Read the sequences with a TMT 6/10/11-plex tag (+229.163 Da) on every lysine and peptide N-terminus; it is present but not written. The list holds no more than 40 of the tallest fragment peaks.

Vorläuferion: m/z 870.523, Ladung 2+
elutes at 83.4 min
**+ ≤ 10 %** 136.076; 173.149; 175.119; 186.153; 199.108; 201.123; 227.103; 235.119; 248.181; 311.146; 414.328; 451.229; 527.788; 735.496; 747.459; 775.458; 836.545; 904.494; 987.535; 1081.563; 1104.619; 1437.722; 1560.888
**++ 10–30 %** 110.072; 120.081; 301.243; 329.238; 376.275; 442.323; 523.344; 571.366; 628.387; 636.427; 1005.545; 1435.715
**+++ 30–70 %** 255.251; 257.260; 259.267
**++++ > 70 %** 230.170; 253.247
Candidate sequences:
1. VIEGFETVLFK (very strong)
Modifications: only the fixed ones
Molecular formula: C78[13C]8H136N14[15N]2O21
Calculated mass: 1739.0275 Da
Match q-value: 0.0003
Protein match: Villin-4 (KIW84_014048, A0A9D5GYM0)
Location: 328-338
Assignments:
  120.081 F immonium
  230.170 intact tag
  301.243 a1
  329.238 b1
  376.275 y1
  414.328 a2
  442.323 b2
  523.344 y2
  571.366 b3
  628.387 b4
  636.427 y3
  735.496 y4
  747.459 a5
  775.458 b5
  836.545 y5
  904.494 b6
  987.535 b7-H2O
  1005.545 b7
  1104.619 b8

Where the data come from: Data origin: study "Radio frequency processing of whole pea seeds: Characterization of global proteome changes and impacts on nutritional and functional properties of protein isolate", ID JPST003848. The biological material was derived from Lathyrus oleraceus subsp. oleraceus. Experimental condition: material: seed protein isolate. Proteins were proteolysed with trypsin. The mass spectrometer was Q Exactive.